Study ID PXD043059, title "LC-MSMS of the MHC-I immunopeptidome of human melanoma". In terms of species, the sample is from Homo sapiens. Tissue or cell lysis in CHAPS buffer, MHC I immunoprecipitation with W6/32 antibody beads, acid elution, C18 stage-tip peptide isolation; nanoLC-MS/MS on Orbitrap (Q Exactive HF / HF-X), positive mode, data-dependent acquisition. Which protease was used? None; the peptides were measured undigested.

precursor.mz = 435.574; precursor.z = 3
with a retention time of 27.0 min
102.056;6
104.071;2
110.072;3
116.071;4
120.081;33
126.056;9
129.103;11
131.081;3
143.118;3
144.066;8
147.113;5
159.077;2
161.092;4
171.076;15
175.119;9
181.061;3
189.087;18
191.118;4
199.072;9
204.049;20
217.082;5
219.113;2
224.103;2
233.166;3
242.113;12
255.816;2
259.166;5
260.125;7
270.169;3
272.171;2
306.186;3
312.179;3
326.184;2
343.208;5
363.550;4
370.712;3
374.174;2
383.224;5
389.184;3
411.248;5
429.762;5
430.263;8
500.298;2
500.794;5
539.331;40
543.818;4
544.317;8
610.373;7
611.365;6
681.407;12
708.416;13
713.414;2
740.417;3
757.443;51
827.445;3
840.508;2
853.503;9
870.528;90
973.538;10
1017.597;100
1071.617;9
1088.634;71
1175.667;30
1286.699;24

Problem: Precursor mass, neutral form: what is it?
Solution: Take the m/z, subtract 1.00728, multiply what remains by 3, and you get 1303.700 Da.

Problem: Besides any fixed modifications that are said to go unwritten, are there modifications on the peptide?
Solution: None.

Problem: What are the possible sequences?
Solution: ESAFLSKRNPR
P(correct): 0.99
Could also be: nothing close

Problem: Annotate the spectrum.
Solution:
  1017.597 y8
  870.528 y7
  1088.634 y9
  757.443 y6
  120.081 imm(F)
  1175.667 y10
  189.087 a2
  853.503 y7-17
  1071.617 y9-17
  175.119 y1
  199.072 b2-18
  260.125 a3
  102.056 a1
  217.082 b2
  500.794 y8-17(2+)
  363.550 y9(3+)
  191.118 AF-28 internal
  740.417 y6-17
  370.712 y6-17(2+)
  131.081 SA-28 internal
  272.171 y2
  500.298 y8-18(2+)
  219.113 AF internal
  159.077 SA internal